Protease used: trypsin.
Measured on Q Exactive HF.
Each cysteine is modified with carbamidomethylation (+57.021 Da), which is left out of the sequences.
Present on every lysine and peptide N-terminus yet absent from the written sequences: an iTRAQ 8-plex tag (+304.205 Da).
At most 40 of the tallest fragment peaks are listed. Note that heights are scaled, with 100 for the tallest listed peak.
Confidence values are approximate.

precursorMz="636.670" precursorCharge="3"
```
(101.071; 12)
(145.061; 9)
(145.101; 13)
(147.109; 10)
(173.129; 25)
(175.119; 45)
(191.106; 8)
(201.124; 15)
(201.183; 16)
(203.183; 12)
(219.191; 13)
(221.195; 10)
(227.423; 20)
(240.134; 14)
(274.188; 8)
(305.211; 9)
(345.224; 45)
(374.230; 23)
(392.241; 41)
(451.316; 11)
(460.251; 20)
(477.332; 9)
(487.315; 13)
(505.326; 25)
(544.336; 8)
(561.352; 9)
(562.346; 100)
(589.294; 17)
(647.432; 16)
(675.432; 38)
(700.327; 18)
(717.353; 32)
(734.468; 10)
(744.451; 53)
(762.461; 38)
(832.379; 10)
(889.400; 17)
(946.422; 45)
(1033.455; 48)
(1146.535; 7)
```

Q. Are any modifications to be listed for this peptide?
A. No modification to report.

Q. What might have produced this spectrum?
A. SLGLSLSGGDQEDAVR
Confidence in the match: confident

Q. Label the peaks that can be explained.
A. immonium Q = 101.071 | internal SG = 145.061 | internal LS-CO = 173.129 | y1 = 175.119 | internal LS = 201.124 | y2 = 274.188 | tag ion = 305.211 | y3 = 345.224 | b1 = 392.241 | y4 = 460.251 | a2 = 477.332 | b2-H2O = 487.315 | b2 = 505.326 | b3-H2O = 544.336 | b3 = 562.346 | y5 = 589.294 | b4 = 675.432 | y6-NH3 = 700.327 | y6 = 717.353 | a5 = 734.468 | b5-H2O = 744.451 | b5 = 762.461 | y7 = 832.379 | y8 = 889.400 | y9 = 946.422 | y10 = 1033.455 | y11 = 1146.535

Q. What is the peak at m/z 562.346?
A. The peak at m/z 562.346 is assigned to b3, which represents the first 3 residues (SLG), charge 1+.

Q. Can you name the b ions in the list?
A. b1, b2, b3, b4 and b5.

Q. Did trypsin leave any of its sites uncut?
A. Zero.

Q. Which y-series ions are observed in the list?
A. y1, y2, y3, y4, y5, y6, y7, y8, y9, y10 and y11.